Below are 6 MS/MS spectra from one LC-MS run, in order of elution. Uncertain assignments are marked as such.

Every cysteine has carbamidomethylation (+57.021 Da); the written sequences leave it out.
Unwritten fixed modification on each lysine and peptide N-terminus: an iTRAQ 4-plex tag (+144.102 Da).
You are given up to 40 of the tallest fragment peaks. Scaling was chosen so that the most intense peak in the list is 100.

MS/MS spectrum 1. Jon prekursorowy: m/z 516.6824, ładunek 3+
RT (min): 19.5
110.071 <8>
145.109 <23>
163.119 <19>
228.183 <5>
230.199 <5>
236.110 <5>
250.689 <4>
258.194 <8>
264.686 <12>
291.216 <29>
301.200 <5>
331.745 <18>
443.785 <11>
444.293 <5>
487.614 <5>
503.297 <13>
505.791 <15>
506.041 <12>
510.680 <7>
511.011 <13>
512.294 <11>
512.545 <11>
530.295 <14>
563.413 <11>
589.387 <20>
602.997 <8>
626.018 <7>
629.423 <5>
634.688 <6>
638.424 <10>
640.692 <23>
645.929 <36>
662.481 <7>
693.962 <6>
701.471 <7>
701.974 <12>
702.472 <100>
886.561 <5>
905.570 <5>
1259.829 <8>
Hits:
1. IIKNEVKK (confidence 99%)
Modified residues: only the fixed ones
Matched intensity: 38%
Bond coverage: 6 of 7
Peaks accounted for:
cleaved tag	145.109
a1	230.199
b1	258.194
y1	291.216
y3++	331.745
b5++	443.785
precursor-H2O+++	510.680
precursor-NH3+++	511.011
y2	563.413
y6++	589.387
b7++	629.423
y7++	645.929
y3	662.481
b5	886.561
y5	905.570

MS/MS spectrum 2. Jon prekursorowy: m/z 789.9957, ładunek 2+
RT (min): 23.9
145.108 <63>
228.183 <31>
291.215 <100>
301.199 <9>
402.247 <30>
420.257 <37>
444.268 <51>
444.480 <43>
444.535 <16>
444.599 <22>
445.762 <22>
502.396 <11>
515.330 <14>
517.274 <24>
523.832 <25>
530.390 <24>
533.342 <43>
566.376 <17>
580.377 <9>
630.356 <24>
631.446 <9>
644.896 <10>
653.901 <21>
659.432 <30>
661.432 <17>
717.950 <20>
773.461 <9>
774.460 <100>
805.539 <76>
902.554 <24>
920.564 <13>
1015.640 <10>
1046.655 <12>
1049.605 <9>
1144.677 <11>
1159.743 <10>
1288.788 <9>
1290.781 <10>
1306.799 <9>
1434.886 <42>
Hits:
1. LKEDKLEK (confidence 50%)
2. IKEDKLEK (confidence 50%)
The sequence fits with Ile and with Leu.
Peaks accounted for, assuming the first:
cleaved tag	145.108
y1	291.215
y2-H2O	402.247
y2	420.257
a2	502.396
y3-H2O	515.330
KED internal	517.274
b5++	523.832
b2	530.390
y3	533.342
b6++	580.377
EDKL internal	630.356
b7++	644.896
b3	659.432
b4	774.460
y4	805.539
y5-H2O	902.554
y5	920.564
b5	1046.655
y6	1049.605
b6	1159.743
b7	1288.788

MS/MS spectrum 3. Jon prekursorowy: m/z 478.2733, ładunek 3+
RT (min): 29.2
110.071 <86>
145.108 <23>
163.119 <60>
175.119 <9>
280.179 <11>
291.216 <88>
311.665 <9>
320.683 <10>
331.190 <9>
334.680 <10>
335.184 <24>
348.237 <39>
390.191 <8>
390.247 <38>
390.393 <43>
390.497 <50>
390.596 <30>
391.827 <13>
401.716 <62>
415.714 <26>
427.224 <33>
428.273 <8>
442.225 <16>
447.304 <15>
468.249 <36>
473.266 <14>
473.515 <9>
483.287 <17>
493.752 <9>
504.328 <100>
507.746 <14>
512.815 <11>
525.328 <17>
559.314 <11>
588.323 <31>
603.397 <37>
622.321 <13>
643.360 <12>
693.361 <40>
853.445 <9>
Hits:
1. WHPGAHVGVGK (confidence 99%)
Modified residues: only the fixed ones
Matched intensity: 47%
Bond coverage: 9 of 10
Peaks accounted for:
imm(H)	110.071
y1	291.216
b4++	311.665
b1	331.190
y2	348.237
b6++	415.714
y3	447.304
b2	468.249
y9++	483.287
y4	504.328
y5	603.397
b4	622.321
b5	693.361

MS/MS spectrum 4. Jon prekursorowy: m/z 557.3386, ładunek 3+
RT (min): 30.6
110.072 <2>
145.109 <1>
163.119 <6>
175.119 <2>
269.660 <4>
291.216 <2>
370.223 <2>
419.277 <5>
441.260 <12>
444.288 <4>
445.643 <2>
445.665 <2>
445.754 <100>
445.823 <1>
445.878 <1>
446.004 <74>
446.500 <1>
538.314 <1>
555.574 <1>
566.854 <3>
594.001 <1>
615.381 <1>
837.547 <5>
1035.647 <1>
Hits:
1. GPAAPPPTPVKPPR (confidence 90%)
Modified residues: only the fixed ones
Matched intensity: 15%
Bond coverage: 6 of 13
Peaks accounted for:
cleaved tag	145.109
y1	175.119
b3	370.223
y6++	419.277
b4	441.260
b5	538.314
y9++	566.854
y10++	615.381
y6	837.547
y8	1035.647

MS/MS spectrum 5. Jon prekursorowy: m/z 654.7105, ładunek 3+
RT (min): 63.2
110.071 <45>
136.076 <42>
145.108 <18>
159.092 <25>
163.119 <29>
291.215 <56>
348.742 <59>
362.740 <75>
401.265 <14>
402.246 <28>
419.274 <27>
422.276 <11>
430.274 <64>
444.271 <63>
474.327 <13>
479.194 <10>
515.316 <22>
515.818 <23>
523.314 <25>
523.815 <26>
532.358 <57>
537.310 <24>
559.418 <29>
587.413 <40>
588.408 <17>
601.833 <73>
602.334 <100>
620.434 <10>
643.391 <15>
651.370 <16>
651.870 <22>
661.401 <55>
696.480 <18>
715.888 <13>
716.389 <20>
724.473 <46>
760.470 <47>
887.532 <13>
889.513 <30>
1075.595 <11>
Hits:
1. KGIHYWEVELQK (confidence 99%)
Modified residues: only the fixed ones
Matched intensity: 78%
Bond coverage: 10 of 11
Peaks accounted for:
imm(H)	110.071
imm(Y)	136.076
cleaved tag	145.108
imm(W)	159.092
y1	291.215
b4++	362.740
y2-H2O	401.265
y2-NH3	402.246
y2	419.274
b5++	444.271
b2	474.327
YWE internal	479.194
y3	532.358
b6++	537.310
a3	559.418
b3	587.413
b7++	601.833
b7++ isotope	602.334
y4-H2O	643.391
b8++	651.370
b8++ isotope	651.870
y4	661.401
a4	696.480
b9++	715.888
b9++ isotope	716.389
b4	724.473
y5	760.470
b5	887.532
y6	889.513
y7	1075.595

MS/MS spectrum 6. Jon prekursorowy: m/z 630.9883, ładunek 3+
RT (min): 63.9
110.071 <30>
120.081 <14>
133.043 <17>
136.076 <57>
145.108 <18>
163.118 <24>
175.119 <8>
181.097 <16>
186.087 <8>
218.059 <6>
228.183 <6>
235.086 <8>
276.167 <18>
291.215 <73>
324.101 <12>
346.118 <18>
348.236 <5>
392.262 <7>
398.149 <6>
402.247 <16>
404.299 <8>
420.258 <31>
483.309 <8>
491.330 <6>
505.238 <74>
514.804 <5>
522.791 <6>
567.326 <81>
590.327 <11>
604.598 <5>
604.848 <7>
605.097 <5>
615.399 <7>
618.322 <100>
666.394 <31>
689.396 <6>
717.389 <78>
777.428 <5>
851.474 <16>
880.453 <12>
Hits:
1. SSGEIVYCGQVFEK (confidence 99%)
Modified residues: only the fixed ones
Matched intensity: 79%
Bond coverage: 9 of 13
Peaks accounted for:
imm(F)	120.081
imm(C(cam))	133.043
imm(Y)	136.076
cleaved tag	145.108
GQ internal	186.087
CG internal	218.059
y1	291.215
YC internal	324.101
CGQ internal	346.118
y2-H2O	402.247
y2	420.258
b4	505.238
y3	567.326
a5	590.327
b5	618.322
y4	666.394
a6	689.396
b6	717.389
y5-NH3	777.428
y6	851.474
b7	880.453

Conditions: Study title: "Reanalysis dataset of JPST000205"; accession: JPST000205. The sample was taken from Homo sapiens. iTRAQ 4-plex labelled peptides from HCT116 clones, SCX fractionation, reversed-phase LC-MS/MS on LTQ Orbitrap Velos with HCD (and CID) fragmentation. Sample conditions: strain: HCT116; material: cells; health: colorectal cancer; itraq mix: metastatic clone (116, 117) vs non-metastatic parent clone (114, 115). enzyme=trypsin. Spectrometer: LTQ Orbitrap Velos.